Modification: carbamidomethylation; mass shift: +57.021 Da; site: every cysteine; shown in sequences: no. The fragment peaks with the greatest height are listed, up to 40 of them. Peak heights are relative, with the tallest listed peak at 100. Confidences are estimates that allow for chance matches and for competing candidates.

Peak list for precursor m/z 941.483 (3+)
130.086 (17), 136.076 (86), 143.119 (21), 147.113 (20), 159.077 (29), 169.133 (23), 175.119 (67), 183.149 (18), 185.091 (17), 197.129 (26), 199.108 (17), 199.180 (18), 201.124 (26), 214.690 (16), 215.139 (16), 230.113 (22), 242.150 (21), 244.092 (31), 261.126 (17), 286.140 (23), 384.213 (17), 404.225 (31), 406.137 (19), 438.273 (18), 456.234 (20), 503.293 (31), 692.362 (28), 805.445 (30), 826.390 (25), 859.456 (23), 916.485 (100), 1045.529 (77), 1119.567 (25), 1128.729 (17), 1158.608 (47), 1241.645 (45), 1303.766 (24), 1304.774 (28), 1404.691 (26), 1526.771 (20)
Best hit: KTFDSLIQDALDGLM(+15.99)LEGENIVSAAR
Confidence: very likely
Runners-up: -
PTMs: oxidation on M15 | Elemental formula: C121H200N32O43S | Explained intensity: 61% | Cleavages seen: 11 of 25 | Protein's organism: Homo sapiens | Stretches of unproven order: K1-L6, Q8-A10, L11-G13, L14-M15, E19-I21, S23-A25
Fragment matches: [(175.119, "y1"), (404.225, "y4"), (503.293, "y5"), (859.456, "y8"), (916.485, "y9"), (1045.529, "y10"), (1158.608, "y11"), (692.362, "b6"), (805.445, "b7"), (1119.567, "b10"), (1404.691, "b13"), (1241.645, "y12-CH4SO"), (1526.771, "y15-CH4SO"), (159.077, "SA internal"), (201.124, "SL internal"), (230.113, "SAA internal"), (242.150, "IQ internal"), (244.092, "QD internal"), (261.126, "LM(+15.99) internal"), (286.140, "LDG internal")]

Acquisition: The sample was taken from Homo sapiens. Recorded for this sample: clinical group: histologically normal; time: fetal; material: gut; extract: SDS-PAGE gel protein fractionation; method: gel fractionation, LTQ Orbitrap Velos; fraction: 10. Digested with trypsin. Fragmentation = HCD.